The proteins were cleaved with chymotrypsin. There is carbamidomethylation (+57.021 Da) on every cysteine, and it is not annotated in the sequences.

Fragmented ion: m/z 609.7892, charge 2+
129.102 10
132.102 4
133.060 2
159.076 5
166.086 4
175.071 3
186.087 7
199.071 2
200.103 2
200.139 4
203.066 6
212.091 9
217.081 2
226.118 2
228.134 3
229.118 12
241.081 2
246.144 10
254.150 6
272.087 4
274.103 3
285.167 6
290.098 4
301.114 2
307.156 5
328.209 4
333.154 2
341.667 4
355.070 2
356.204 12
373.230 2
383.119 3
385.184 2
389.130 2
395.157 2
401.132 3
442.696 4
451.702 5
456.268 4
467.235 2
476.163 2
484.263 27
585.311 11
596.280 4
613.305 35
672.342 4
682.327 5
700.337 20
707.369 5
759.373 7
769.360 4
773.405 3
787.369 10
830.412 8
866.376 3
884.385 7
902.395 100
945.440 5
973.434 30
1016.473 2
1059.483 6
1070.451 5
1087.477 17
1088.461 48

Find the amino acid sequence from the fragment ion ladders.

Charge 2+ and m/z 609.7892 put the neutral mass of the precursor at 1217.564 Da.

Beginning at a proton (1.007), read the b ions from the N-terminus:
b2 285.167: +284.160 = a gap that could be Q + R
b3 356.204: +71.037 = A
b4 484.263: +128.059 = Q
b5 613.305: +129.042 = E
b6 700.337: +87.032 = S
b7 787.369: +87.032 = S
b8 902.395: +115.026 = D
b9 973.434: +71.039 = A
b10 1087.477: +114.043 = N
Taking water and the last b ion from MH+ leaves 113.08 = L/I

So far the sequence reads <gap 284.160>AQESSDANL, with masses in place of the unread parts. L = Leu or Ile.

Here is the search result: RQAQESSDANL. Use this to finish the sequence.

284.160 = RQ (calculated 284.160)
The peptide's calculated mass is 1217.564 Da.

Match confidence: 99%
Ion assignments:
132.102 → y1
246.144 → y2
285.167 → b2
356.204 → b3
484.263 → b4
613.305 → b5
307.156 → b5^2+
700.337 → b6
787.369 → b7
902.395 → b8
451.702 → b8^2+
973.434 → b9
1087.477 → b10
228.134 → y2-H2O
229.118 → y2-NH3
467.235 → b4-NH3
596.280 → b5-NH3
682.327 → b6-H2O
341.667 → b6-H2O^2+
769.360 → b7-H2O
385.184 → b7-H2O^2+
884.385 → b8-H2O
442.696 → b8-H2O^2+
1070.451 → b10-NH3
328.209 → a3
456.268 → a4
585.311 → a5
672.342 → a6
759.373 → a7
945.440 → a9
1059.483 → a10
175.071 → internal-SS
186.087 → internal-AN
199.071 → internal-ES-H2O
200.103 → internal-QA
203.066 → internal-SD
217.081 → internal-ES
272.087 → internal-SSD-H2O
274.103 → internal-SDA
290.098 → internal-SSD
301.114 → internal-DAN